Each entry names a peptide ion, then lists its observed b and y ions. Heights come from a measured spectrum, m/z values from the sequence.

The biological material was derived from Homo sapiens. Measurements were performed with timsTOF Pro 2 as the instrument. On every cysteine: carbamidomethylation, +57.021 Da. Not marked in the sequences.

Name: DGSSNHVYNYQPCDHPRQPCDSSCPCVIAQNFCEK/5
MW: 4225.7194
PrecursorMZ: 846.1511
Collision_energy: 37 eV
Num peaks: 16
436.186 53 y3
448.700 45 y7++
505.242 75 y8++
583.254 39 y4
633.263 34 b11++
683.318 62 y11++
697.290 31 b7
697.297 53 y5
825.356 5 y6
896.393 100 y7
974.396 22 b9
1009.477 36 y8
1108.546 17 y9
1265.518 65 b11
1431.556 45 b24++
1637.629 47 b14

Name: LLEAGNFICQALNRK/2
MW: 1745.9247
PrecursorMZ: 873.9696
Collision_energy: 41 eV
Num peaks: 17
303.214 69 y2
356.218 49 b3
417.257 100 y3
598.320 33 b6
601.378 35 y5
729.437 30 y6
745.388 32 b7
858.472 71 b8
889.467 61 y7
1002.551 34 y8
1018.503 57 b9
1146.561 66 b10
1149.620 40 y9
1217.598 34 b11
1263.663 36 y10
1391.721 47 y12
1520.764 45 y13

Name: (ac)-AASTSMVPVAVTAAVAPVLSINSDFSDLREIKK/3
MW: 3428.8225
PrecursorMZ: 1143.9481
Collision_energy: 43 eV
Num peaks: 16
272.124 100 b3
460.204 56 b5
591.244 63 b6
690.313 79 b7
787.365 42 b8
886.434 35 b9
1066.092 77 y19++
1101.610 56 y20++
1187.652 52 y22++
1272.705 56 y24++
1322.239 58 y25++
1370.766 84 y26++
1420.300 68 y27++
1485.820 51 y28++
1529.336 53 y29++
1579.860 49 y30++

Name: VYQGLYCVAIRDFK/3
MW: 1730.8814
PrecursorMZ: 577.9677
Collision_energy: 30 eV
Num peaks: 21
263.139 100 b2
294.181 70 y2
375.219 49 y6++
391.198 69 b3
448.219 52 b4
504.768 77 y8++
561.303 47 b5
565.309 49 y4
586.300 62 y9++
642.842 67 y10++
671.353 75 y11++
678.393 14 y5
724.366 15 b6
735.382 81 y12++
749.430 64 y6
816.914 92 y13++
848.499 36 y7
1008.530 50 y8
1167.587 30 b10
1171.593 63 y9
1341.698 7 y11

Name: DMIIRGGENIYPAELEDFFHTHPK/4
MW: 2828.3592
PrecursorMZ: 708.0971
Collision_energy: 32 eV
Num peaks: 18
244.166 34 y2
493.740 79 b9++
514.751 64 y8++
550.282 100 b10++
619.331 59 y5
629.344 64 b5
735.854 78 y12++
766.399 28 y6
784.381 54 y13++
865.912 38 y14++
872.429 100 b8
913.468 65 y7
922.454 84 y15++
986.472 34 b9
1028.495 13 y8
1099.556 76 b10
1157.537 34 y9
1270.621 36 y10

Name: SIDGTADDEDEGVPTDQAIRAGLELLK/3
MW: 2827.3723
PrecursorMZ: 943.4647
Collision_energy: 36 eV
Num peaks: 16
373.172 71 b4
474.219 78 b5
502.324 71 y4
660.284 58 b7
762.941 86 y14++
775.310 62 b8
812.475 53 y15++
963.021 70 y18++
1027.542 97 y19++
1085.055 44 y20++
1142.569 46 y21++
1148.423 26 b11
1178.087 18 y22++
1228.611 100 y23++
1304.512 33 b13
1314.635 80 y25++